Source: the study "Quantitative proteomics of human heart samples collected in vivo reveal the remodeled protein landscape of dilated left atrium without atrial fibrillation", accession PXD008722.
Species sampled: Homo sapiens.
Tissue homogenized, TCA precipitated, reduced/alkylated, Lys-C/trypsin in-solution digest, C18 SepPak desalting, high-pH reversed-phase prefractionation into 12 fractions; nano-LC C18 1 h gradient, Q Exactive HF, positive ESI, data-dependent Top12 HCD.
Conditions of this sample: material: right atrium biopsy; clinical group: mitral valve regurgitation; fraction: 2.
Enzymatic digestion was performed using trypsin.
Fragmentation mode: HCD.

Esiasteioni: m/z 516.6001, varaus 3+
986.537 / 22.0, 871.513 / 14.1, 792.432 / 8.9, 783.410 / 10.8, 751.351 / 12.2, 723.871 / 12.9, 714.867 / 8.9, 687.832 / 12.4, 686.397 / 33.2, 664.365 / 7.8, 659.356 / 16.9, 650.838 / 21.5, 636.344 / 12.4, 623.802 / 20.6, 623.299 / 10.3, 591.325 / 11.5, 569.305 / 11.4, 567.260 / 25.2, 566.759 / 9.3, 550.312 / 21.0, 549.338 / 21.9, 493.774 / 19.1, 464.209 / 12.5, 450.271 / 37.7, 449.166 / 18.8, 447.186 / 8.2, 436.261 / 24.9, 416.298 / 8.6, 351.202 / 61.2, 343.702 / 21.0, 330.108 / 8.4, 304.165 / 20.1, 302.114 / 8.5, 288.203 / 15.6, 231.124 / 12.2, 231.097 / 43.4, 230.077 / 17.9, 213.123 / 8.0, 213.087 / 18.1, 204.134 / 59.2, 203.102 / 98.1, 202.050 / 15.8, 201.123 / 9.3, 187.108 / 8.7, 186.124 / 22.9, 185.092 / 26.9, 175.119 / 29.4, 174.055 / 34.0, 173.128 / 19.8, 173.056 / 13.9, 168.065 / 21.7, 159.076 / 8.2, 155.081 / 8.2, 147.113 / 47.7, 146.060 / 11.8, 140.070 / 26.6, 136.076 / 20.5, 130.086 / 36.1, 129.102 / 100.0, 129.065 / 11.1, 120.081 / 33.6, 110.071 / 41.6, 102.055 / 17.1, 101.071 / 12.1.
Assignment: TEW[+31.9898]LDGKHVVFGK
P(correct): 0.90
Also possible: none in contention
Modified residues: dioxidation on W3
Chemical formula: C71H106N18O21
Error: +0.3 ppm
Matched intensity: 65%
Backbone bonds with an ion: 11 of 12
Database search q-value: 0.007
Protein: Peptidyl-prolyl cis-trans isomerase A (PPIA, P62937)
Residues: 119-131
Measured neutral mass: 1546.778 Da
Order not shown by the fragments: G6-K7
Peak annotations:
mz,ion
102.055,immonium E
110.071,immonium H
120.081,immonium F
129.102,y1-H2O
130.086,y1-NH3
147.113,y1
173.056,int. DG
186.124,y2-H2O
187.108,y2-NH3
203.102,a2
204.134,y2
213.087,b2-H2O
231.097,b2
304.165,int. VFG
343.702,y6^2
351.202,y3
436.261,y8^2
447.186,int. W[+31.9898]LD
449.166,b3
450.271,y4
493.774,y9^2
549.338,y5
550.312,y10^2
650.838,y11-NH3^2
659.356,y11^2
686.397,y6
714.867,y12-H2O^2
723.871,y12^2
871.513,y8
986.537,y9